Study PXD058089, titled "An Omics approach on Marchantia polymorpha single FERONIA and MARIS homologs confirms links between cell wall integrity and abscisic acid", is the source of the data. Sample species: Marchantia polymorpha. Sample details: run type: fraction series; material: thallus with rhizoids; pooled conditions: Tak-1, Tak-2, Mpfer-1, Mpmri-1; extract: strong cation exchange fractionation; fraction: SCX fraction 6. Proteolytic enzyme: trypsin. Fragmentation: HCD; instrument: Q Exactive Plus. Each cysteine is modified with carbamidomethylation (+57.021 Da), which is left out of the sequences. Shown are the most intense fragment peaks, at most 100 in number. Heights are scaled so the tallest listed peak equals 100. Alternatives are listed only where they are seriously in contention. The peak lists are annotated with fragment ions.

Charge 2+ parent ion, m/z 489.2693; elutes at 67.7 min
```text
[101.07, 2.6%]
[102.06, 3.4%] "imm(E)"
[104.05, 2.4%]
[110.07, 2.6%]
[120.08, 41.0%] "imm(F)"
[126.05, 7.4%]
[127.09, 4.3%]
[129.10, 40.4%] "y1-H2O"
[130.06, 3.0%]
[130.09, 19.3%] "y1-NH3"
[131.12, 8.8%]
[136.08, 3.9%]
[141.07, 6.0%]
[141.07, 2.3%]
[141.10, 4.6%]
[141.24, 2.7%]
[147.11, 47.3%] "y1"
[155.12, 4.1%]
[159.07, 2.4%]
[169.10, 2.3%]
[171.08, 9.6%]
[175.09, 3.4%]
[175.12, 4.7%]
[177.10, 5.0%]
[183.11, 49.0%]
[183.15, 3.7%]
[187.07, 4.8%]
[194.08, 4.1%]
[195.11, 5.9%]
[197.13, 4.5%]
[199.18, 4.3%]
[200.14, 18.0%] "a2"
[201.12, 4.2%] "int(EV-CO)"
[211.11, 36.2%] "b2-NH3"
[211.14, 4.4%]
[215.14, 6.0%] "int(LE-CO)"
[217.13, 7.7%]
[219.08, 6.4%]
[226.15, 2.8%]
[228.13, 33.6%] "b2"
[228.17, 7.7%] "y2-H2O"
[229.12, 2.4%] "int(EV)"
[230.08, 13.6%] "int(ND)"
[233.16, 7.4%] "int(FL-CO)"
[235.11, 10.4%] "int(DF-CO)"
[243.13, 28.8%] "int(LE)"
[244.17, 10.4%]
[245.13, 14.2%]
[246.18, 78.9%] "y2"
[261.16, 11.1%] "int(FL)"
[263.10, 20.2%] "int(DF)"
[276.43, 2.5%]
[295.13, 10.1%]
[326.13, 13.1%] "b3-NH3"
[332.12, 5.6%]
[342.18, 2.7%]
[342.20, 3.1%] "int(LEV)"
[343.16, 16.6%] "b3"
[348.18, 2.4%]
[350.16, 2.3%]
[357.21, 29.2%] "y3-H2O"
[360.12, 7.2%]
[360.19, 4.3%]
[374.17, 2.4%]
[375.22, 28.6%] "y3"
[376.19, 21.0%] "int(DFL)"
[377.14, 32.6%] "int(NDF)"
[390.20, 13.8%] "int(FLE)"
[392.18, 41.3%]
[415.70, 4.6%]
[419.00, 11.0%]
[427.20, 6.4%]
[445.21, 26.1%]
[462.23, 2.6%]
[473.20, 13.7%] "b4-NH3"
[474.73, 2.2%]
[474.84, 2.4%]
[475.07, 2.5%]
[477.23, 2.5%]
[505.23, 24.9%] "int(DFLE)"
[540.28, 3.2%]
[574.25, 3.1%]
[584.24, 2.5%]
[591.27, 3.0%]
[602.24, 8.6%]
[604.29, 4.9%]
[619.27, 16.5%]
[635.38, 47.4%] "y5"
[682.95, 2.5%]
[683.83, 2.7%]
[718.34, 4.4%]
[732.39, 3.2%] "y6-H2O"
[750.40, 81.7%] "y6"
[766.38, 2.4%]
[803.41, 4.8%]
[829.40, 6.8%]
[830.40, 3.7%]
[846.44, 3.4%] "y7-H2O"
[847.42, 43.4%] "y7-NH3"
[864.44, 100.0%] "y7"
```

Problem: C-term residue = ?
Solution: Lysine, symbol K.

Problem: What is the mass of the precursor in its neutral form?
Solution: Neutral mass: 976.524 Da; formula: (m/z − 1.00728) × 2.

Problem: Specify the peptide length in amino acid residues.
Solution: The peptide has 8 residues.

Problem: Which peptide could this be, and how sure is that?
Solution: LNDFLEVK, 99%

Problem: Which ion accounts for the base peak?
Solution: m/z 864.44 is y7: the last 7 residues (NDFLEVK), charge 1+.